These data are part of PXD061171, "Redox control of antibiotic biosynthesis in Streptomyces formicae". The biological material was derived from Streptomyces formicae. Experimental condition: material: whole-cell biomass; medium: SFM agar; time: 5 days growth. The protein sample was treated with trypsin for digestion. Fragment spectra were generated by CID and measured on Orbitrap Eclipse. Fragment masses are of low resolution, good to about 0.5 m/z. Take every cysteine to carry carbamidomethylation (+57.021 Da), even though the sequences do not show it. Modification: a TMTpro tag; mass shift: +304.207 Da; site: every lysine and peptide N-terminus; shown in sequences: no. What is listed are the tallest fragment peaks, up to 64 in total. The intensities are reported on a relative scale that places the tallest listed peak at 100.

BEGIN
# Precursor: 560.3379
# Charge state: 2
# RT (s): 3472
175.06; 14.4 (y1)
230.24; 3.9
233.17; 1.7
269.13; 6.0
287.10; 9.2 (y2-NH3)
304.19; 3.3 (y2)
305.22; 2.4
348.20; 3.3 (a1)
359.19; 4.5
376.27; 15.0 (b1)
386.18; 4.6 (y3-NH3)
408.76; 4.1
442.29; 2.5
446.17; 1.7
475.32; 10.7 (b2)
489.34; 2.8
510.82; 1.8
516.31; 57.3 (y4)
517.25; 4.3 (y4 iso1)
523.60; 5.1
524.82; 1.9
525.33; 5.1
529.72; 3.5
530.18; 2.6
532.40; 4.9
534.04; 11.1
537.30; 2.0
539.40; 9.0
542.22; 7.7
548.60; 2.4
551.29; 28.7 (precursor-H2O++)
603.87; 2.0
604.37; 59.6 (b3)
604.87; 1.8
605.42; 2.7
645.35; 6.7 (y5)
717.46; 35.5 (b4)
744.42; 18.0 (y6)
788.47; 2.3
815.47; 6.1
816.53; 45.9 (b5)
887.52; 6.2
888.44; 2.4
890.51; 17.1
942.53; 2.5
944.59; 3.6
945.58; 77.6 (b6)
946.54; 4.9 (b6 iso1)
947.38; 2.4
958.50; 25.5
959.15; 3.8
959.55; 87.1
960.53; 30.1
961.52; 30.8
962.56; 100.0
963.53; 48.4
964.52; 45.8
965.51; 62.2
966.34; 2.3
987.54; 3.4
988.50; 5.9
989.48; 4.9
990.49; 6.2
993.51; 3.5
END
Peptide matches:
1. AVELVER (0.99)
Modifications: only the fixed ones
Monoisotopic mass: 1118.6620 Da
Matched intensity: 40%
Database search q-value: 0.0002
Protein match: GDP-mannose 6-dehydrogenase (KY5_0166c, A0A291Q116)
Protein's organism: Streptomyces formicae
Measured neutral mass: 1118.661 Da
Stretches of unproven order: none